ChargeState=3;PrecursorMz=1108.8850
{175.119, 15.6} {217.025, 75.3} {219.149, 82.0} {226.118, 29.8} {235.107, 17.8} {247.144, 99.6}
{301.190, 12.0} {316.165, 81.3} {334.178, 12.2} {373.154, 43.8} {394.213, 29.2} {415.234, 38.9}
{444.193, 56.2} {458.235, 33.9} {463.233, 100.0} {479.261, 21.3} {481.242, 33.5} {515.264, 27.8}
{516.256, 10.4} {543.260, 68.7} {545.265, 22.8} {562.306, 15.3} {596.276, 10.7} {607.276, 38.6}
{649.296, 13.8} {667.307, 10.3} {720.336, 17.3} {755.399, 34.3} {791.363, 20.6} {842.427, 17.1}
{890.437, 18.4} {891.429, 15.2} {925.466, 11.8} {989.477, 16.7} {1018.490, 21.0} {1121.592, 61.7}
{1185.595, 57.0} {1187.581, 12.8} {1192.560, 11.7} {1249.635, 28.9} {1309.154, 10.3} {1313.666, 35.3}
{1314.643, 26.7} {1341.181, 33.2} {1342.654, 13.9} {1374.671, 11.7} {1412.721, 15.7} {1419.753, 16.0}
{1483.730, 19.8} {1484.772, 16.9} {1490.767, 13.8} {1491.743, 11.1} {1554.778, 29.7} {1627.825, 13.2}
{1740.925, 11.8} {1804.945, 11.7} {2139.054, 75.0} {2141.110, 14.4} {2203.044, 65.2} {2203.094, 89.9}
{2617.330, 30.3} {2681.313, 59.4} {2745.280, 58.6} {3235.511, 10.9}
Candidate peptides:
1) FVFSVPQM[Oxidation]AVPEGDLHAAVGAPVM[Oxidation]SPLSPGER, probability 0.99
Calculated mass: 3323.6319 Da | Mass error: +0.4 ppm | Backbone bonds with an ion: 17 of 31 | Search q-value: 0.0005 | Organism: Homo sapiens | Observed mass: 3323.633 Da | Order not shown by the fragments: F1-V2, P6-V10, P11-D14, L15-H16, G20-A21, P22-V23, P26-L27, P29-E31
Identified fragments: y(1) at 175.119, y(4) at 458.235, y(5) at 545.265, y(7) at 755.399, y(8) at 842.427, y(9) at 989.477, y(11) at 1185.595, y(13) at 1313.666, y(14) at 1412.721, y(15) at 1483.730, y(16) at 1554.778, y(18) at 1804.945, y(22) at 2203.094, y(27) at 2745.280, b(2) at 247.144, b(3) at 394.213, b(4) at 481.242, y(9)-CH4SO at 925.466, y(11)-CH4SO at 1121.592, y(15)-CH4SO at 1419.753, b(4)-H2O at 463.233, b(5)-H2O at 562.306, a(2) at 219.149, internal PQ at 226.118, internal FS at 235.107, internal VFS-H2O at 316.165, internal VFS at 334.178, internal PQM[Oxidation] at 373.154, internal PQM[Oxidation]A at 444.193, internal PQM[Oxidation]AV at 543.260, internal PEGDLH at 649.296

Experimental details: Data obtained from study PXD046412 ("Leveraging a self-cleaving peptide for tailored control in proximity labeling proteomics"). The sample analysed here came from Homo sapiens. Recorded for this sample: material: cells; extract: streptavidin pull-down of biotinylated proteins. Peptides were produced with trypsin as the protease. The experiment used Q Exactive HF as its mass spectrometer. Where isotope peaks gave a fragment's charge, it was converted to its singly charged m/z.